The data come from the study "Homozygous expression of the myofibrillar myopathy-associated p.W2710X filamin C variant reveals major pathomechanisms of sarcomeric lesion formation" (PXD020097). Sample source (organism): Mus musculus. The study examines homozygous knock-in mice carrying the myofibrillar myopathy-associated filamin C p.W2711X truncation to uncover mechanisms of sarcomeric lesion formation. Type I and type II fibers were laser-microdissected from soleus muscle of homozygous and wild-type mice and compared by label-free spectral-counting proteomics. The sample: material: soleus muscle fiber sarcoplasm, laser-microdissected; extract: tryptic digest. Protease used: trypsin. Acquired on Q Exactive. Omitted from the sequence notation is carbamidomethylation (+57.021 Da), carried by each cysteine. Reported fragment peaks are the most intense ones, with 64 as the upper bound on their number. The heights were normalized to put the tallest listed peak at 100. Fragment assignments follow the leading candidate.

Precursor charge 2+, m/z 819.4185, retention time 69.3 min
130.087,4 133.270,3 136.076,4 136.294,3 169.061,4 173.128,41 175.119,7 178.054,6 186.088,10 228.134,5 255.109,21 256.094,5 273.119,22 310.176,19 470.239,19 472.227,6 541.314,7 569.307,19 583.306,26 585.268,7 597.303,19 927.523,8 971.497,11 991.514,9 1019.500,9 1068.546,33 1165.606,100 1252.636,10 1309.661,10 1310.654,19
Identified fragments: 310.176 is y2+ +YK, 597.303 is y4+ +TW, 971.497 is y7+ +FQV, 1068.546 is y8+ +P, 1165.606 is y9+ +P, 583.306 is y9++, 1252.636 is y10+ +S, 1309.661 is y11+ +G, 130.087 is y1-NH3+, 1310.654 is b12-H2O+, 173.128 is a2+, 186.088 is internal QG, 228.134 is internal VQ, 255.109 is internal QGS-H2O, 273.119 is internal QGS, 470.239 is internal PPFQ, 569.307 is internal PPFQV, 136.076 is immonium Y
Assignment: TVQGSPPFQVTWYK (very high)
Modified residues: none
Molecular formula: C78H112N18O21
Precursor mass error: -1.5 ppm
Share of listed intensity explained: 84%
Bonds covered: 7 of 13
Species: Mus musculus
Precursor neutral mass: 1636.822 Da
Peptide ends: one end was not made by the enzyme
Order not fixed by the main ion series: T1-Q3, F8-V10, T11-W12, Y13-K14